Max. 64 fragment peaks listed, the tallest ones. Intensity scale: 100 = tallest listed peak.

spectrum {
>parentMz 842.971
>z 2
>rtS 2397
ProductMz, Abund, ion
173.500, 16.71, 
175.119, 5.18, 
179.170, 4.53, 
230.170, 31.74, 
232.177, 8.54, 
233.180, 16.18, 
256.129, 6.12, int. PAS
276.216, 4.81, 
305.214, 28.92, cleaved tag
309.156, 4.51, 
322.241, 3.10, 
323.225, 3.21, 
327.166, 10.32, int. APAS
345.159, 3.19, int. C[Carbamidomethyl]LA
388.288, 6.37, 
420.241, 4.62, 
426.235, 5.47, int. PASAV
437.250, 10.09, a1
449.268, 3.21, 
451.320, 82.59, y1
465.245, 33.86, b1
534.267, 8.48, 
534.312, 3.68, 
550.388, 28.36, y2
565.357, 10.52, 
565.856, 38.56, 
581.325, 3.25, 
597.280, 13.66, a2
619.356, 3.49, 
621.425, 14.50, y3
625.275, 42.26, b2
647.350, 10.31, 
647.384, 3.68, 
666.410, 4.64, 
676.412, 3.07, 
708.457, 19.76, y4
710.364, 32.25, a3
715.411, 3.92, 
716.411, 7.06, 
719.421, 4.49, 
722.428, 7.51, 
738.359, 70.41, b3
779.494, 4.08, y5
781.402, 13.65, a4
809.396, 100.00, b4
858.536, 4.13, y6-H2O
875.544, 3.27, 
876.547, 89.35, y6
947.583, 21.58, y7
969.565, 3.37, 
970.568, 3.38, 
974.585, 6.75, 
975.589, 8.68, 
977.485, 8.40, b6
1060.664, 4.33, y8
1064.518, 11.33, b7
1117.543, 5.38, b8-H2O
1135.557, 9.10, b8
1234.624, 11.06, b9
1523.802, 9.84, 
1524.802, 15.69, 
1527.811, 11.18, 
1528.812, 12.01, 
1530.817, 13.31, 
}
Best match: [TMTpro]-C[Carbamidomethyl]C[Carbamidomethyl]LAPASAVK[TMTpro] 0.99
Molecular formula: C60[13C]14H127N15[15N]4O20S2
Calculated monoisotopic mass: 1683.9297 Da
Bond coverage: 9 of 9
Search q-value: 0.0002
Measured neutral mass: 1683.927 Da

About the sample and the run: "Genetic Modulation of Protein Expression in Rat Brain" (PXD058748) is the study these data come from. The sample was prepared from Rattus norvegicus. Recorded for this sample: material: whole brain. Peptides were produced with trypsin as the protease. Measured on Orbitrap Fusion (HCD).